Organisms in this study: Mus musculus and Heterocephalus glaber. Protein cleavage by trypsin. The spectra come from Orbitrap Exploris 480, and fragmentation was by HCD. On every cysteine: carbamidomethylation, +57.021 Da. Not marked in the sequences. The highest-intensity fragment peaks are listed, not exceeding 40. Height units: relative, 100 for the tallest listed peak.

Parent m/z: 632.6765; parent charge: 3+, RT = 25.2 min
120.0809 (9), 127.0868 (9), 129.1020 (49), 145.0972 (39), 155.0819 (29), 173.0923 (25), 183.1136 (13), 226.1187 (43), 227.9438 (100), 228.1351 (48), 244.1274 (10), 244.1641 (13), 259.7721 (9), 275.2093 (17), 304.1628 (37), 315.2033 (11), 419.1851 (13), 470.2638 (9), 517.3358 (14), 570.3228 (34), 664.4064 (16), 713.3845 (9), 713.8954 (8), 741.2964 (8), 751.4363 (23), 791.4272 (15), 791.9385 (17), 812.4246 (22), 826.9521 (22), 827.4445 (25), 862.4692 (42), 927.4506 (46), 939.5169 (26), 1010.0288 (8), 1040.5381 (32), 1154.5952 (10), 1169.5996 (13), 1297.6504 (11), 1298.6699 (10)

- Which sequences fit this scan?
  ATAAGVKQTESTSFLEKK - 0.99

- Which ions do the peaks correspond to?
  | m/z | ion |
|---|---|
| 129.1020 | y1-H2O+ |
| 228.1351 | internal AGV |
| 226.1187 | b3-H2O+ |
| 862.4692 | y16++ |
| 145.0972 | a2+ |
| 155.0819 | b2-H2O+ |
| 939.5169 | y8+ |
| 173.0923 | b2+ |
| 751.4363 | y6+ |
| 826.9521 | y15++ |
| 275.2093 | y2+ |
| 664.4064 | y5+ |
| 791.4272 | y14++ |
| 517.3358 | y4+ |
| 1169.5996 | y10+ |
| 1297.6504 | y11+ |
| 244.1274 | b3+ |
| 713.3845 | y12++ |
| 470.2638 | y8++ |
| 120.0809 | immonium F |

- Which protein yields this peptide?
  Proteasome subunit alpha type-6 (Psma6, Q9QUM9, Mus musculus), residues 165 to 182 (other genes whose proteins hold it: 1).

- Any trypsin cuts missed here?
  2; cleavage was missed after K7 and K17.

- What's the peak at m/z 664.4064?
  The ion y5+ gives the peak at m/z 664.4064; it corresponds to the last 5 residues (FLEKK), charge 1+.